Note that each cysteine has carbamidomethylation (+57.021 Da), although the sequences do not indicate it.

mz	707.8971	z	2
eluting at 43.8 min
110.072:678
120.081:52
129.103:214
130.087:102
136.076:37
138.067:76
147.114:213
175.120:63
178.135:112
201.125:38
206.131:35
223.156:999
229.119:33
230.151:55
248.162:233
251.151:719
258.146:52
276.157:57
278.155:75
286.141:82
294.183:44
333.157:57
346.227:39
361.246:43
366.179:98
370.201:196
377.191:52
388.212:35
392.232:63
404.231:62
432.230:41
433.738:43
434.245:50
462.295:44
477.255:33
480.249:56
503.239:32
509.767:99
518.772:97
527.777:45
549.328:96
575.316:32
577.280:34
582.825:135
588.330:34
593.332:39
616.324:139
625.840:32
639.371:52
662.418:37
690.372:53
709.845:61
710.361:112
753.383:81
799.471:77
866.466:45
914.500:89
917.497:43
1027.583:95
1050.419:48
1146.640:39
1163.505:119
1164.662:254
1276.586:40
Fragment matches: 223.156 -> a(2) | 251.151 -> b(2) | 110.072 -> imm. H | 248.162 -> y(2) | 129.103 -> y(1)-H2O | 147.114 -> y(1) | 370.201 -> b(3)-H2O | 616.324 -> b(5) | 582.825 -> y(10)(2+) | 130.087 -> y(1)-NH3 | 366.179 -> HLD internal | 518.772 -> b(9)-H2O(2+) | 549.328 -> y(5) | 1027.583 -> y(9) | 914.500 -> y(8) | 753.383 -> b(6) | 799.471 -> y(7) | 230.151 -> y(2)-H2O | 639.371 -> y(11)(2+) | 866.466 -> b(7) | 527.777 -> b(9)(2+) | 462.295 -> y(4) | 433.738 -> b(7)(2+) | 361.246 -> y(3) | 1146.640 -> y(10)-H2O | 201.125 -> IS internal | 662.418 -> y(6) | 388.212 -> b(3) | 588.330 -> a(5) | 477.255 -> b(8)(2+) | 229.119 -> LD internal | 503.239 -> HLDH internal | 625.840 -> b(11)-H2O(2+) | 575.316 -> b(10)-H2O(2+)
Best candidate: HIHLDHISTLTK
Probability: 99%
Elemental formula: C63H103N19O18 | Precursor error: +4.8 ppm | Intensity explained: 71% | Backbone bonds with an ion: 11 of 11 | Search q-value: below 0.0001 | Source protein: Acetolactate synthase regulatory subunit (ILV6, A0A1D8PLB7) | Protein's organism: Candida albicans | Measured neutral mass: 1413.780 Da
Likely co-fragmented peptide: HLIDENDCIER, charge 2, m/z 707.33; its peaks: 175.120 -> y(1) | 577.280 -> y(4) | 1050.419 -> y(8) | 1163.505 -> y(9) | 1276.586 -> y(10)

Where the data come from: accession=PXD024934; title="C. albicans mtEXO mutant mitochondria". Sample origin: Candida albicans. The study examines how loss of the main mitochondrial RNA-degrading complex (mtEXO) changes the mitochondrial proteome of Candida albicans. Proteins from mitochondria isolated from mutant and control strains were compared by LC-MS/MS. Recorded for this sample: material: isolated mitochondria; extract: FASP trypsin digest. Enzyme used for proteolysis: trypsin. Acquisition: HCD on LTQ Orbitrap Elite.